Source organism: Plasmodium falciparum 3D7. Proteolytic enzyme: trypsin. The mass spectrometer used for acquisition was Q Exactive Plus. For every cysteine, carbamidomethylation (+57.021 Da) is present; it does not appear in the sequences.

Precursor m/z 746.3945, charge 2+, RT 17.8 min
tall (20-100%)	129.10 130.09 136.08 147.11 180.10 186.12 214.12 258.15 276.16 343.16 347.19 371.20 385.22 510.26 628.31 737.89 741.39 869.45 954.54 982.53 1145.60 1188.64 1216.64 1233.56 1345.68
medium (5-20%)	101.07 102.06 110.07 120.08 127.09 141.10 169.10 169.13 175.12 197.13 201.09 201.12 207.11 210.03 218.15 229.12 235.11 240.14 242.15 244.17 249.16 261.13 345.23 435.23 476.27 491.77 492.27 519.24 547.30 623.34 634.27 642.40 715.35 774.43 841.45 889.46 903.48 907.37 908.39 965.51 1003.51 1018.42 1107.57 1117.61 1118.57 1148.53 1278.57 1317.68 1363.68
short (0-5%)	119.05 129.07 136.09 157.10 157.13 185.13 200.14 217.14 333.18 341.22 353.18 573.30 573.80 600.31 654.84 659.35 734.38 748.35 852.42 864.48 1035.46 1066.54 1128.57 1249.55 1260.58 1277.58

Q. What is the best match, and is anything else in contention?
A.
- RLDNELQLYAEK - 0.99

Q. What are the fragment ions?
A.
Imm-Y	136.08
b7	869.45
y1-H2O	129.10
b8	982.53
y1	147.11
y3	347.19
y2-H2O	258.15
b9	1145.60
y1-NH3	130.09
b5	628.31
b11	1345.68
y4	510.26
b10	1216.64
y2	276.16
a8	954.54
b6	741.39
precursor-NH3++	737.89
b3	385.22
a10	1188.64
b6++	371.20
a9	1117.61
Imm-E	102.06
y5	623.34
b8++ isotope	492.27
b8++	491.77
b7++	435.23
Imm-Q	101.07
y9	1107.57
AE internal	201.09
b8-NH3	965.51
y11-H2O	1317.68
LD internal	229.12
LD-CO internal	201.12
YA-CO internal	207.11
YA internal	235.11
LQ internal	242.15
b9-NH3	1128.57
b7-NH3	852.42
y11-H2O++	659.35
y7	864.48
b9++ isotope	573.80
y6-NH3	734.38
b9++	573.30
b10-NH3++	600.31
Looks chimeric with: NVELQCLDADDAK (2+), giving b2 214.12, y2 218.15, y3 333.18, b3 343.16, y5 519.24, y6 634.27, y10 1148.53, y11 1277.58